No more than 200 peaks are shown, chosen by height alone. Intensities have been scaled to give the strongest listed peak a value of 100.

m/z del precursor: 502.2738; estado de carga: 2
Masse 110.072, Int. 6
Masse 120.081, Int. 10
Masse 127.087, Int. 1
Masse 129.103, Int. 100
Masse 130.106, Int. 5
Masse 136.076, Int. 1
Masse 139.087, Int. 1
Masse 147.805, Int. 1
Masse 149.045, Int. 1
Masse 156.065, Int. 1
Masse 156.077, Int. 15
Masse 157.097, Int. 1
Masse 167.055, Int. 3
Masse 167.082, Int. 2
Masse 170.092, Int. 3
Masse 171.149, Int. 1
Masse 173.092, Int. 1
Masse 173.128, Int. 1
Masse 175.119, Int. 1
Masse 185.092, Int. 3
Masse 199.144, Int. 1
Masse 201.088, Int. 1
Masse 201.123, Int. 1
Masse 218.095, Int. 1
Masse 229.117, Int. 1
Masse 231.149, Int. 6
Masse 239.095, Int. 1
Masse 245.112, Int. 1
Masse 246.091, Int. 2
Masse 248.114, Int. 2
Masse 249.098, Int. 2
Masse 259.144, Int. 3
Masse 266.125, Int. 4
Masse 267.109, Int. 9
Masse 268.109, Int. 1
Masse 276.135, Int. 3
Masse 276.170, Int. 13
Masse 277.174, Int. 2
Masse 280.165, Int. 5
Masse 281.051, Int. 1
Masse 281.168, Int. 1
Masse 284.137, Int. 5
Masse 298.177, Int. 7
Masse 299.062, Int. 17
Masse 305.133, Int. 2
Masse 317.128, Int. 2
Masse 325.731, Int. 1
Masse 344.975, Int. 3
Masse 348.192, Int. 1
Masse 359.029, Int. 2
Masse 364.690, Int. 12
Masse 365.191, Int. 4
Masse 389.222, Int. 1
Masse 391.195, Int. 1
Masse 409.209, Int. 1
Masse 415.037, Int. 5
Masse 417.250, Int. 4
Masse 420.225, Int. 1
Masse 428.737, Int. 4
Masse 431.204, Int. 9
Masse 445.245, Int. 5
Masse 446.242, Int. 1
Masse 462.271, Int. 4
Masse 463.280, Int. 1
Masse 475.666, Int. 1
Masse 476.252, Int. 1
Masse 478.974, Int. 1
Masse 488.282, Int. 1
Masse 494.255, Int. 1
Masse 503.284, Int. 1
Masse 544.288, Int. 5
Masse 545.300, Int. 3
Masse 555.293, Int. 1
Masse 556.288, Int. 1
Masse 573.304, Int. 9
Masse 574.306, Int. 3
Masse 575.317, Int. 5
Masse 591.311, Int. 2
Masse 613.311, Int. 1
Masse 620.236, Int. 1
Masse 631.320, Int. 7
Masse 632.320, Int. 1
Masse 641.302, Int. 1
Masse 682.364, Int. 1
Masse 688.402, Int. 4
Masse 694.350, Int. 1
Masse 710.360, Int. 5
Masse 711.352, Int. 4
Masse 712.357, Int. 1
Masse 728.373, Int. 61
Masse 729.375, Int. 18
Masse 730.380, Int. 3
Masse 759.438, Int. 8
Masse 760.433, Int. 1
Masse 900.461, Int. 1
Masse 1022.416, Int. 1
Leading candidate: FKPSLFQH
Certainty: very strong, 99%
Other candidates: n/a
PTMs: none
Calculated monoisotopic mass: 1002.5287 Da
Mass error: +4.3 ppm
Share of listed intensity explained: 53%
Bond coverage: 7 of 7
Neutral mass: 1002.533 Da
Residues whose order the peaks leave open: none
What each peak is:
ion	m/z
y1+ +H	156.077
y2+ +Q	284.137
y3+ +F	431.204
y4+ +L	544.288
y5+ +S	631.320
y6+ +P	728.373
y6++	364.690
y7++ +K	428.737
b2+ +FK	276.170
y2-H2O+	266.125
y2-NH3+	267.109
y5-H2O+	613.311
y6-H2O+	710.360
y6-NH3+	711.352
y7-NH3++	420.225
b2-NH3+	259.144
PS-CO internal	157.097
PS-H2O internal	167.082
SL-CO internal	173.128
PS internal	185.092
SL internal	201.123
FQ internal	276.135
PSL-H2O internal	280.165
PSL internal	298.177
SLF internal	348.192
LFQ internal	389.222
PSLF internal	445.245
SLFQ internal	476.252
PSLFQ internal	573.304
imm(H)	110.072
imm(F)	120.081
y2-NH3+ M+1	268.109
b2+ M+1	277.174
PSL-H2O internal M+1	281.168
y6++ M+1	365.191
PSLFQ internal M+1	574.306
y5+ M+1	632.320
y6-NH3+ M+1	712.357
y6+ M+1	729.375
y6+ M+2	730.380

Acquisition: The sample was taken from Homo sapiens. Fragmentation by HCD.